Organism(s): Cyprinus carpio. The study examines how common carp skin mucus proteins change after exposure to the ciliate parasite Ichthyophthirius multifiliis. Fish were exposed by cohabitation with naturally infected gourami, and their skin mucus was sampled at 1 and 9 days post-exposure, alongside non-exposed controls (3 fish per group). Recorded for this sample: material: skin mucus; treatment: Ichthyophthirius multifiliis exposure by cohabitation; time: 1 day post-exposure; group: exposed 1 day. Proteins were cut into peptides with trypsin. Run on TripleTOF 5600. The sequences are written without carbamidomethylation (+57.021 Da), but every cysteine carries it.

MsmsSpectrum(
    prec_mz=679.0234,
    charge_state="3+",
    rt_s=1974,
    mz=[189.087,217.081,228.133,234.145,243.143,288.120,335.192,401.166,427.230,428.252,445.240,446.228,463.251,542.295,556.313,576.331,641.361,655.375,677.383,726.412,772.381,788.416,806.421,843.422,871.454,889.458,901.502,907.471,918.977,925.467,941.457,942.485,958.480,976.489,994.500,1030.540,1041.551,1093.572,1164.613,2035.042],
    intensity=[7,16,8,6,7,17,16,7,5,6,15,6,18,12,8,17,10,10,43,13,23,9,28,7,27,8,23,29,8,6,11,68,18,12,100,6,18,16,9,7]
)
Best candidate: SEAINKEVAVSTETLQTSK
Confidence: 0.99
Formula: C85H147N23O34
Intensity explained: 80%
Bonds covered: 13 of 18
Observed mass: 2034.048 Da
Order taken from the database: S1-E2, I4-E7, S18-K19
Labelled peaks: [(994.500, "y9"), (942.485, "b9"), (677.383, "y6"), (907.471, "y8"), (806.421, "y7"), (871.454, "b8"), (772.381, "b7"), (1041.551, "b10"), (463.251, "y4"), (288.120, "b3"), (576.331, "y5"), (217.081, "b2"), (1093.572, "y10"), (335.192, "y3"), (445.240, "y4-H2O"), (976.489, "y9-H2O"), (788.416, "y7-H2O"), (1164.613, "y11"), (889.458, "y8-H2O"), (228.133, "int IN"), (243.143, "int NK"), (189.087, "a2"), (2035.042, "p"), (234.145, "y2"), (925.467, "b9-NH3"), (446.228, "y4-NH3"), (428.252, "int KEVA"), (427.230, "b8-H2O++")]